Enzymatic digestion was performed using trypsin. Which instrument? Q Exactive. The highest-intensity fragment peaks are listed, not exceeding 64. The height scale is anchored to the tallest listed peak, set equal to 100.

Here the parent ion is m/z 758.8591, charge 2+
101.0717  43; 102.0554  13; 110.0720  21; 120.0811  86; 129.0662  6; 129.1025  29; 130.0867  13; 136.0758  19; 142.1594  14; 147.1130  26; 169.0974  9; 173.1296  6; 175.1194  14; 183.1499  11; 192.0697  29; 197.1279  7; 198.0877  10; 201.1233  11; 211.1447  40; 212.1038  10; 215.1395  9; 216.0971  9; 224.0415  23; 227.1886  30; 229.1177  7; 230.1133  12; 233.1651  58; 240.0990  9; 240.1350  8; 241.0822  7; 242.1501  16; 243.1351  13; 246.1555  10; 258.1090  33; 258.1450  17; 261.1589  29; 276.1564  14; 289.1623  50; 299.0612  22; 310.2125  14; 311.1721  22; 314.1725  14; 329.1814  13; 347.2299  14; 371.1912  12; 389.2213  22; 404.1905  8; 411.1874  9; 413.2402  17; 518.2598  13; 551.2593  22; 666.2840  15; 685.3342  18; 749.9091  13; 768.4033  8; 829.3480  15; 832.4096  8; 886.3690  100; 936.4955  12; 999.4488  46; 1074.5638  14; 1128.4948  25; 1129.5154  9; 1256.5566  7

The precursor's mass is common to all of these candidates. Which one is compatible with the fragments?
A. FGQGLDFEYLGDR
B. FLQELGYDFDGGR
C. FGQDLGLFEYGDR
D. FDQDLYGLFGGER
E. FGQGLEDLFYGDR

B
Series b and y, matched ions: 2 for A, 14 for B, 2 for C, 2 for D and 2 for E.

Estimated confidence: 99%
Explained peaks: 886.3690: y8, 120.0811: Imm-F, 233.1651: a2, 289.1623: y3, 999.4488: y9, 101.0717: Imm-Q, 258.1090: int QE, 261.1589: b2, 1128.4948: y10, 551.2593: y5, 389.2213: b3, 136.0758: Imm-Y, 685.3342: y12++, 242.1501: int LQ, 829.3480: y7, 666.2840: y6, 175.1194: y1, 243.1351: int EL, 518.2598: b4, 102.0554: Imm-E, 230.1133: int QE-CO, 371.1912: int LQE, 240.0990: int QE-H2O, 215.1395: int EL-CO, 404.1905: y4, 1256.5566: y11